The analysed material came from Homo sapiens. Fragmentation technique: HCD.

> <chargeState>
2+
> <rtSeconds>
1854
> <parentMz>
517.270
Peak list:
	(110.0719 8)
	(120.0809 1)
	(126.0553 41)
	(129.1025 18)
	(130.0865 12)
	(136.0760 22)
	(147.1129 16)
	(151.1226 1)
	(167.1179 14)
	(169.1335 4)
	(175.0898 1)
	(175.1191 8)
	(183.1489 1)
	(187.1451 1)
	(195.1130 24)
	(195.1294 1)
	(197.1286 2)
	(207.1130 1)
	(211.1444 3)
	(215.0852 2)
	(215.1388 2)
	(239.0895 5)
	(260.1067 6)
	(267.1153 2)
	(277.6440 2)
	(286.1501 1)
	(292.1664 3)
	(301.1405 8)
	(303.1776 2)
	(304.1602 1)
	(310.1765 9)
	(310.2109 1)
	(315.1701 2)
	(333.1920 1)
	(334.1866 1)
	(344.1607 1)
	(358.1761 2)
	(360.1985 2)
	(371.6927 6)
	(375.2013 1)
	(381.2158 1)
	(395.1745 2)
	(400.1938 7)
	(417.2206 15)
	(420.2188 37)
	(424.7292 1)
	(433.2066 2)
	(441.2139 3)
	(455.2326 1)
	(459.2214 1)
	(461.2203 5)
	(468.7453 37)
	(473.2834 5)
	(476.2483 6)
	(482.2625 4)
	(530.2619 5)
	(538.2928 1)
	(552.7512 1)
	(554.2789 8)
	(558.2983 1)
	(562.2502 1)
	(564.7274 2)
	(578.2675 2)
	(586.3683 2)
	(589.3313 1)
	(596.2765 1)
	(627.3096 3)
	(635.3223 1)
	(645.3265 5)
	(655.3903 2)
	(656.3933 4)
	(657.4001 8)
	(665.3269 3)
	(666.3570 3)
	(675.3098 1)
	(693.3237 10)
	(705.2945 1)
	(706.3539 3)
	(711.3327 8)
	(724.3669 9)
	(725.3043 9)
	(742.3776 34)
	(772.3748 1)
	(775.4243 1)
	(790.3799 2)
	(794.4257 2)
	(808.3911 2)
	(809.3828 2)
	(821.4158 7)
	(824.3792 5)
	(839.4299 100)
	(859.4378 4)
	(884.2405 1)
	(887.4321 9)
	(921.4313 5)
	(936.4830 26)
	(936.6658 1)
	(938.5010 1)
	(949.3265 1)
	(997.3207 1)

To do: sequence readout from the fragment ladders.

With m/z 517.270 and charge 2+, the precursor has a neutral mass of 1032.525 Da.

y ions, from the C-terminus, starting at water plus a proton (19.018):
y1 147.1129: +128.0951 = K
y2 310.1765: +163.0636 = Y
y3 381.2158: +71.0393 = A
y4 482.2625: +101.0467 = T
y5 645.3265: +163.0640 = Y
y6 742.3776: +97.0511 = P
y7 839.4299: +97.0523 = P
y8 936.4830: +97.0531 = P
Remaining mass between the last y ion and MH+: 97.05 = P

b ladder, read from the N-terminal end, beginning with a proton (1.007):
b2 195.1130: +194.1057 = tentatively P + P
b3 292.1664: +97.0534 = P
b? 724.3669: +432.2005 = a gap (residues unknown)
b? 887.4321: +163.0652 = Y
From the last b ion to the whole peptide (MH+, less water): 128.09 = K

Peptide: PPPPYTAYK | calculated mass: 1032.528 Da.

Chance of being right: 0.99
Peaks accounted for: 147.1129 y1 | 310.1765 y2 | 381.2158 y3 | 482.2625 y4 | 645.3265 y5 | 742.3776 y6 | 371.6927 y6^2 | 839.4299 y7 | 420.2188 y7^2 | 936.4830 y8 | 468.7453 y8^2 | 195.1130 b2 | 292.1664 b3 | 724.3669 b7 | 887.4321 b8 | 129.1025 y1-H2O | 130.0865 y1-NH3 | 627.3096 y5-H2O | 821.4158 y7-H2O | 635.3223 b6-H2O | 706.3539 b7-H2O | 167.1179 a2 | 859.4378 a8 | 358.1761 internal-PPY | 433.2066 internal-PYTA | 455.2326 internal-PPPY | 459.2214 internal-PPYT | 530.2619 internal-PPYTA | 596.2765 internal-PYTAY | 693.3237 internal-PPYTAY | 136.0760 Y immonium